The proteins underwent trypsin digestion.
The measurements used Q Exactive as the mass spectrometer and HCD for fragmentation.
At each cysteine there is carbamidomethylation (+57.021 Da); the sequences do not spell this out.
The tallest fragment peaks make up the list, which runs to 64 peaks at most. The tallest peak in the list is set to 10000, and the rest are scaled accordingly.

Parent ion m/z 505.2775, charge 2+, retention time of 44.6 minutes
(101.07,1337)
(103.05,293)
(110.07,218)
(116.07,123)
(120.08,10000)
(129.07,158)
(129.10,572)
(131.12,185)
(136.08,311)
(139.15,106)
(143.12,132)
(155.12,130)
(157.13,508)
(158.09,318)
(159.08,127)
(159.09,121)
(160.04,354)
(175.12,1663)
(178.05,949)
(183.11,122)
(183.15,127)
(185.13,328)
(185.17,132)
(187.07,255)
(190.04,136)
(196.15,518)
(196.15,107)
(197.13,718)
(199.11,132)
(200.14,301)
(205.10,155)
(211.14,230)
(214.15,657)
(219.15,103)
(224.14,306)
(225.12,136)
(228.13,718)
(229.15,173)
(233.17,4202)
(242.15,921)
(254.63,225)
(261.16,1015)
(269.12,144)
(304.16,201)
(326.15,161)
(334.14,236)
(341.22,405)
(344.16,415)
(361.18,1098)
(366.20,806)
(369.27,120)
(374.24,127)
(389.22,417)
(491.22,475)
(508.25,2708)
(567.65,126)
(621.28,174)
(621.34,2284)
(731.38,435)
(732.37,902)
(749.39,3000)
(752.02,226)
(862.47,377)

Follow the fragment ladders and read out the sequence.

Neutral precursor mass: 1008.540 Da, from m/z 505.2775 at charge 2+.

Series: y; read from: C-terminus; start: water plus a proton (19.018):
y1 175.12: +156.10 = R
y2 304.16: +129.04 = E
y3 361.18: +57.02 = G
y4 508.25: +147.07 = F
y5 621.34: +113.09 = L/I
y6 749.39: +128.05 = Q
y7 862.47: +113.08 = L/I
Mass difference, last y ion to MH+: 147.08 = F

b series, read from the N-terminus, starting from a proton (1.007):
b2 261.16: +260.15 = perhaps F + L/I (order unknown)
b3 389.22: +128.06 = Q

Answer: the peptide is FLQIFGER, with calculated mass 1008.539 Da. Note that the steps do not separate L from I.

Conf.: near certain, 99%
Matched peaks:
| m/z | ion |
|---|---|
| 101.07 | imm Q |
| 120.08 | imm F |
| 158.09 | y1-17 |
| 159.08 | internal GE-28 |
| 175.12 | y1 |
| 187.07 | internal GE |
| 205.10 | internal FG |
| 214.15 | internal LQ-28 |
| 233.17 | a2 |
| 242.15 | internal LQ |
| 254.63 | y4(2+) |
| 261.16 | b2 |
| 304.16 | y2 |
| 334.14 | internal FGE |
| 344.16 | y3-17 |
| 361.18 | y3 |
| 366.20 | y6-18(2+) |
| 389.22 | b3 |
| 491.22 | y4-17 |
| 508.25 | y4 |
| 621.34 | y5 |
| 731.38 | y6-18 |
| 732.37 | y6-17 |
| 749.39 | y6 |
| 862.47 | y7 |